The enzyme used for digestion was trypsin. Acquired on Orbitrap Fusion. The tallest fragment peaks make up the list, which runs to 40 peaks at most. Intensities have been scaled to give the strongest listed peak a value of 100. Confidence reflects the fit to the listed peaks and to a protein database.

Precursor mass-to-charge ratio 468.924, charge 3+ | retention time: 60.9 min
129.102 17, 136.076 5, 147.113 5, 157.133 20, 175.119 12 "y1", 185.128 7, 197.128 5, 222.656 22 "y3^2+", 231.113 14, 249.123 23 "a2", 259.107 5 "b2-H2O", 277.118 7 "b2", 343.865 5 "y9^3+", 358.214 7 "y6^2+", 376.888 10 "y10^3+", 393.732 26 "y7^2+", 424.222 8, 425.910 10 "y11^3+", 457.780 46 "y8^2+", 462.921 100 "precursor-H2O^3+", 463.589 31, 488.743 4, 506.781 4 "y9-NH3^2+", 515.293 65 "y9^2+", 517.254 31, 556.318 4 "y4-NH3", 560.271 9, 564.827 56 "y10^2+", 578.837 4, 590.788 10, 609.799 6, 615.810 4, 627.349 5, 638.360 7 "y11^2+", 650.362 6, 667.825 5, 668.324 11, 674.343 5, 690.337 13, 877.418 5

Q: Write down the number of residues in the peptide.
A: Peptide length = 12 residues.

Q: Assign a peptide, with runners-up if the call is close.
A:
1. EFVDKAAAEIRR	firm, 99%